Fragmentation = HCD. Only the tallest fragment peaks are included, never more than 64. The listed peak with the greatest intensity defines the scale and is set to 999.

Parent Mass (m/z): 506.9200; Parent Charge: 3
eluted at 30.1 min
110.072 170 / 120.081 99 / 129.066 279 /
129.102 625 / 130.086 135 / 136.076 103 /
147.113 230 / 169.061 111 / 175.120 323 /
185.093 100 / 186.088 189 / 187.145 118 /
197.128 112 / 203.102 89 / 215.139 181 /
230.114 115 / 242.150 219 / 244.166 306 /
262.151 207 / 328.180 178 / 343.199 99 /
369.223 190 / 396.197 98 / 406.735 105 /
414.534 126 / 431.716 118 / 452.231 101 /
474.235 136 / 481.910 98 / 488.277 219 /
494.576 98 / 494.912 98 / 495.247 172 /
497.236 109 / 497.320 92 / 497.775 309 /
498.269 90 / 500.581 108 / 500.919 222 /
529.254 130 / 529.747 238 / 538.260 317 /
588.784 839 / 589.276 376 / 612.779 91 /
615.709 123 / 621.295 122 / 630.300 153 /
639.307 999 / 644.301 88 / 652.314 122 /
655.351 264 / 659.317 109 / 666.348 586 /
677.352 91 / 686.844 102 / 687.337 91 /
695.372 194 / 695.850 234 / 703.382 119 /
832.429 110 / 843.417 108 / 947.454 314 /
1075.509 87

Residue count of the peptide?
14 residues in total.

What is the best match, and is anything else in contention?
GALTTQDENGQTKR, probability 99%

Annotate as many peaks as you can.
y1 at 175.120, y6 at 703.382, y7 at 832.429, y8 at 947.454, y8²⁺ at 474.235, y9 at 1075.509, y9²⁺ at 538.260, y10²⁺ at 588.784, y11²⁺ at 639.307, y12²⁺ at 695.850, b2 at 129.066, b3 at 242.150, b4 at 343.199, b7 at 687.337, y9-H2O²⁺ at 529.254, y9-NH3²⁺ at 529.747, y11-H2O²⁺ at 630.300, y12-H2O²⁺ at 686.844, precursor-H2O³⁺ at 500.919, int TT-H2O at 185.093, int GQ at 186.088, int LT-CO at 187.145, int LT-H2O at 197.128, int TT at 203.102, int LT at 215.139, int TQ at 230.114